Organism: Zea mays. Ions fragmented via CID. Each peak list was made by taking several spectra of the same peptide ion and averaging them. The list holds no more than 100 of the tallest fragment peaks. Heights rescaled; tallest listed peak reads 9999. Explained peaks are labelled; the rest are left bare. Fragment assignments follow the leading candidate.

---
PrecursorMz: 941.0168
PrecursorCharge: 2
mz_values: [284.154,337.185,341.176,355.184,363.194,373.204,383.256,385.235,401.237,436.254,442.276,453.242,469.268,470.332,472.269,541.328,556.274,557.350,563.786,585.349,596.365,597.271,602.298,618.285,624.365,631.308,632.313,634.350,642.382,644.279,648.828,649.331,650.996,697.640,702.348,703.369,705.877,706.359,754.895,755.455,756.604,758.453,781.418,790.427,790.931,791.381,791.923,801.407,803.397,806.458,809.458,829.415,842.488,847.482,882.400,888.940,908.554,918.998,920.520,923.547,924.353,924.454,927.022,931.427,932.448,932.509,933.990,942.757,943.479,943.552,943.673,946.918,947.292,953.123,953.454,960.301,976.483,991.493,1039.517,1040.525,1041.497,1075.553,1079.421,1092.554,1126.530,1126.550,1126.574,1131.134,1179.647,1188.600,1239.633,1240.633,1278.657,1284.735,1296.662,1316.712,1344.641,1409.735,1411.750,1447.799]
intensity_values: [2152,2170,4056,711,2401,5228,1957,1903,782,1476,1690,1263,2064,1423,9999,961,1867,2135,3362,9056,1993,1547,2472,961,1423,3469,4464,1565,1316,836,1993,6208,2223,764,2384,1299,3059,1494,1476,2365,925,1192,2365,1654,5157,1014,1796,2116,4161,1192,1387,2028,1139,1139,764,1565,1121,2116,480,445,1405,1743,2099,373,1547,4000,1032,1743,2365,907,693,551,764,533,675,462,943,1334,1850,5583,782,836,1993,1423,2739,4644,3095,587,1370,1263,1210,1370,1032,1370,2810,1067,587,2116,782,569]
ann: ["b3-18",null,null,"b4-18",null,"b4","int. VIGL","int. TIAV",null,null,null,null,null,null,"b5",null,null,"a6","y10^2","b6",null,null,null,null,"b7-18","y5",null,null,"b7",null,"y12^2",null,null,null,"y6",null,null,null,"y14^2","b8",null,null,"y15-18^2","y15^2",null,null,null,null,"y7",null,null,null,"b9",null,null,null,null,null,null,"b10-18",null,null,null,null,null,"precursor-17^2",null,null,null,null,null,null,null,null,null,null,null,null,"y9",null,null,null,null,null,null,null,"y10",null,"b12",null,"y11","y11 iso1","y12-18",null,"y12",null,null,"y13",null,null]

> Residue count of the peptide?
It has 18 residues.

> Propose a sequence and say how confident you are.
STIAVIGLSVHTAPVEMR
How sure: very high

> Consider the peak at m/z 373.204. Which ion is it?
m/z 373.204 is identified as b4, representing the first 4 residues (STIA), charge 1+.

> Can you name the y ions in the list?
y5, y6, y7, y9, y10, y11, y12, y13, y14 and y15.

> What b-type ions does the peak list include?
b4, b5, b6, b7, b8, b9 and b12.